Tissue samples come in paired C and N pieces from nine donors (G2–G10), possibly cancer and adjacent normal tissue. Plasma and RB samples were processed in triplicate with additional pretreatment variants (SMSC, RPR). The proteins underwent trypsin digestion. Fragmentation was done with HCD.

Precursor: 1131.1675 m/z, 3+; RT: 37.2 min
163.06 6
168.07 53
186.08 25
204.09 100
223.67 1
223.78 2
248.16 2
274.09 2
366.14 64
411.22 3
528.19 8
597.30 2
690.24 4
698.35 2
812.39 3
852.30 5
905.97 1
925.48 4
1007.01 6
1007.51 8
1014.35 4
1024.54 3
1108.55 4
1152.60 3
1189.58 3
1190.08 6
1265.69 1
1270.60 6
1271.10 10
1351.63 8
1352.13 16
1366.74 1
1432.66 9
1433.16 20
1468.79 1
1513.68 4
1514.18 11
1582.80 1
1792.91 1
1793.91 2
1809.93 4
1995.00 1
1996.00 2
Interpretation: LN[+1581.5551]DTTLQVLNTWYTK
Conf.: 90%
Runners-up: none found
Mods: an N-glycan of composition HexNAc3Hex6 on N2
Formula: C142H227N23O71
Theoretical neutral mass: 3390.4859 Da
Precursor mass error: -1.5 ppm
Measured neutral mass: 3390.481 Da
Order taken from the database: L1-N2, D3-T4, T14-K15
Explained peaks: {"HexNAc-2H2O oxonium": 168.07, "HexNAc-H2O oxonium": 186.08, "HexNAc oxonium": 204.09, "y2": 248.16, "HexHexNAc oxonium": 366.14, "y3": 411.22, "Hex2HexNAc oxonium": 528.19, "y4": 597.30, "y5": 698.35, "y6": 812.39, "y7": 925.48, "Y1 2+": 1007.01, "y8-NH3": 1007.51, "y8": 1024.54, "Y2 2+": 1108.55, "y9": 1152.60, "Y3 2+": 1189.58, "Y3 2+ isotope": 1190.08, "y10": 1265.69, "Y4 2+": 1270.60, "Y4 2+ isotope": 1271.10, "Y5 2+": 1351.63, "Y5 2+ isotope": 1352.13, "y11": 1366.74, "y13": 1582.80, "Y0": 1809.93}